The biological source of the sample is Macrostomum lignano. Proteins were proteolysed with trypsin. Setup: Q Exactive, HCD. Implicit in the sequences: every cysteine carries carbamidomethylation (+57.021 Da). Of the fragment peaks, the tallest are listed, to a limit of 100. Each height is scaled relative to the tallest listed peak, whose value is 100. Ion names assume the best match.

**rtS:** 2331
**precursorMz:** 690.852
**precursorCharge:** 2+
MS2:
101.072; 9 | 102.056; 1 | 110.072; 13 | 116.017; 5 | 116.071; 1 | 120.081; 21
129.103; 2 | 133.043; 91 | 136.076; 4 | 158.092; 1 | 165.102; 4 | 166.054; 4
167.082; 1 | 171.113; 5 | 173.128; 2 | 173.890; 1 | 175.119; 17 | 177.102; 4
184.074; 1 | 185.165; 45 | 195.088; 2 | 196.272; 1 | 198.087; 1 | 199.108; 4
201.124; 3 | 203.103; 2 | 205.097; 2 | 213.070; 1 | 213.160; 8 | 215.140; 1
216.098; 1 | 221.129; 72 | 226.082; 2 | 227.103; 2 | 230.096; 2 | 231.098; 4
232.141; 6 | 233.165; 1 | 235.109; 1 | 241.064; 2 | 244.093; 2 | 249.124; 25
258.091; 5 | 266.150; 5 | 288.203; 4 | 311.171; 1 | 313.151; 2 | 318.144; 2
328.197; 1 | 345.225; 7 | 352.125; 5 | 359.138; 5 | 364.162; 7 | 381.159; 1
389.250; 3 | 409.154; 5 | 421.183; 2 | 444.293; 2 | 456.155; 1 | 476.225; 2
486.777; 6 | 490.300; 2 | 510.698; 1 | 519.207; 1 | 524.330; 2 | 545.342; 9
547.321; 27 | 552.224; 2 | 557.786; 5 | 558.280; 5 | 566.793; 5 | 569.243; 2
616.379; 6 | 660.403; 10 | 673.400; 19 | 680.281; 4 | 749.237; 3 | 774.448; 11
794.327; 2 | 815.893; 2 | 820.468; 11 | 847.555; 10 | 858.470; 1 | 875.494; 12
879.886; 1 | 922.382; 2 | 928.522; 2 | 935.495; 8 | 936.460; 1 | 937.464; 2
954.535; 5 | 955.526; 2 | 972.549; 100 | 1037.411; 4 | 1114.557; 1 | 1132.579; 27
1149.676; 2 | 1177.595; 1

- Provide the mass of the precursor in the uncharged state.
  1379.689 Da, found by subtracting 1.00728 from the m/z and multiplying the difference by 2.

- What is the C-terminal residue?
  That is arginine (R).

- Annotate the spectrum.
  175.119 [y1], 288.203 [y2], 389.250 [y3], 490.300 [y4], 547.321 [y5], 660.403 [y6], 774.448 [y7], 875.494 [y8], 972.549 [y9], 486.777 [y9++], 1132.579 [y10], 566.793 [y10++], 249.124 [b2], 409.154 [b3], 158.092 [y1-NH3], 858.470 [y8-NH3], 954.535 [y9-H2O], 955.526 [y9-NH3], 557.786 [y10-H2O++], 558.280 [y10-NH3++], 221.129 [a2], 381.159 [a3], 171.113 [int. LG], 198.087 [int. TN-H2O], 199.108 [int. PT], 203.103 [int. TT], 215.140 [int. TI], 216.098 [int. TN], 230.096 [int. CP-CO], 258.091 [int. CP], 313.151 [int. PTN], 359.138 [int. CPT], 120.081 [F immonium], 133.043 [C(cam) immonium]

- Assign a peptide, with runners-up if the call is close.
  1. TFCPTNLGTTIR | confident, 99%

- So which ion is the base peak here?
  m/z 972.549: y9, the last 9 residues (PTNLGTTIR), charge 1+.

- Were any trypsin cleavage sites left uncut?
  None present.

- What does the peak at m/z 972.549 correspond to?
  For m/z 972.549, the assignment is y9: the last 9 residues (PTNLGTTIR), charge 1+.

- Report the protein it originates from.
  Arginine kinase (A0A1I8ILA6), residues 298 to 309 (not unique: other genes encoding it, 14).